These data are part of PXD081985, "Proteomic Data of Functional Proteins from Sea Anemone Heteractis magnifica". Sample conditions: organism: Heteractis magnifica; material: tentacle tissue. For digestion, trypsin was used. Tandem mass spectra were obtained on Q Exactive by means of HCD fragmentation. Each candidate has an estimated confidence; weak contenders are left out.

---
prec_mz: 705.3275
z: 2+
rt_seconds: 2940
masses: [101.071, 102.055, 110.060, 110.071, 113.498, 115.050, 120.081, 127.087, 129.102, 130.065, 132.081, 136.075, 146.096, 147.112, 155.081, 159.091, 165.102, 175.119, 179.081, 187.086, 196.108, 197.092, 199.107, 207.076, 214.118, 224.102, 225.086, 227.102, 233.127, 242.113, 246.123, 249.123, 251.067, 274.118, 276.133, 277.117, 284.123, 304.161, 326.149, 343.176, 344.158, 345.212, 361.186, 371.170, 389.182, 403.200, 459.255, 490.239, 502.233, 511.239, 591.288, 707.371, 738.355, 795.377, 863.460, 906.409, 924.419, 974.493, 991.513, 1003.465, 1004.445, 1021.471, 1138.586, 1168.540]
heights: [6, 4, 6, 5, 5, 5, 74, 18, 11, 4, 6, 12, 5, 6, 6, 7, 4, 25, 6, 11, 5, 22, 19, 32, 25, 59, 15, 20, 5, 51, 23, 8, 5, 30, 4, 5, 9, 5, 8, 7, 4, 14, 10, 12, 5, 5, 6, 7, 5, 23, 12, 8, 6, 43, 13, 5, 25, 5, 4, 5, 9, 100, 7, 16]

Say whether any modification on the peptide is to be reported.
Yes, this peptide has an acetaldehyde adduct on the N-terminus.

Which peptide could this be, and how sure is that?
[Delta:H(2)C(2)]-QSFPEGFTWER, 0.90

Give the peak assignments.
Q immonium: 101.071
E immonium: 102.055
F immonium: 120.081
a1: 127.087
b1: 155.081
W immonium: 159.091
y1: 175.119
PE-CO internal: 199.107
a2: 214.118
b2-H2O: 224.102
b2-NH3: 225.086
PE internal: 227.102
b2: 242.113
FT internal: 249.123
PEG internal: 284.123
y2: 304.161
a3: 361.186
b3-H2O: 371.170
b3: 389.182
y3: 490.239
y8-H2O^2+: 502.233
y8^2+: 511.239
y4: 591.288
y5: 738.355
y6: 795.377
y7-H2O: 906.409
y7: 924.419
y8-H2O: 1003.465
y8-NH3: 1004.445
y8: 1021.471
y9: 1168.540

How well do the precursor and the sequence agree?
Calculation gives m/z 705.3279, hence an error of -0.5 ppm.